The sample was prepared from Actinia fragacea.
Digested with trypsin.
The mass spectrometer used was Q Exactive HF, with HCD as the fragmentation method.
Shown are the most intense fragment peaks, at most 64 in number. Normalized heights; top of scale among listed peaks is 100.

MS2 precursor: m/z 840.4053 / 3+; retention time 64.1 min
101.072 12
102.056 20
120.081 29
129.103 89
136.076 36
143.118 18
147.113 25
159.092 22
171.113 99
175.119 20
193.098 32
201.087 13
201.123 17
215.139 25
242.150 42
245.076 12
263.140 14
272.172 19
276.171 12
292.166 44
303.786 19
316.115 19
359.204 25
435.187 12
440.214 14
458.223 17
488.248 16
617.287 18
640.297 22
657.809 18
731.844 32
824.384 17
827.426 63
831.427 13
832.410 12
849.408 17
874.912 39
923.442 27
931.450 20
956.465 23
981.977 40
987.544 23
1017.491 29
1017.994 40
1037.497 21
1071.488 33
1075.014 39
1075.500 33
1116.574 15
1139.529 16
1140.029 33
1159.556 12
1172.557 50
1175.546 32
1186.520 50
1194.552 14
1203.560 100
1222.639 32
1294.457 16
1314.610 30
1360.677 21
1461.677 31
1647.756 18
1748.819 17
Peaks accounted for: 102.06 imm E | 120.08 imm F | 143.12 a2 | 159.09 imm W | 171.11 b2 | 175.12 y1 | 201.09 int. AE | 215.14 int. TI | 242.15 b3 | 245.08 int. ED | 272.17 y2 | 276.17 int. FK | 316.12 int. AED | 359.20 y3 | 488.25 y4 | 617.29 y5 | 640.30 b7-H2O | 657.81 y11++ | 824.38 y13++ | 827.43 y7 | 874.91 y14++ | 931.45 y15++ | 956.47 y8 | 981.98 y16++ | 1017.49 y17++ | 1017.99 y17++ iso1 | 1071.49 y9 | 1075.01 y18++ | 1139.53 y19++ | 1140.03 y19++ iso1 | 1186.52 y10 | 1194.55 y21-H2O++ | 1203.56 y21++ | 1314.61 y11 | 1461.68 y12 | 1647.76 y13 | 1748.82 y14
Call: IGAEDATITWFKDDEPLEESPR (99%)
Modifications: none
Theoretical neutral mass: 2518.1864 Da
Precursor mass error: +3.1 ppm
Explained intensity: 62%
Cleavages seen: 20 of 21
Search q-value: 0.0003
Protein: Titin-like isoform X3 (LOC116288075, A0A6P8HDK5)
Protein positions: 3241-3262
Observed mass: 2518.194 Da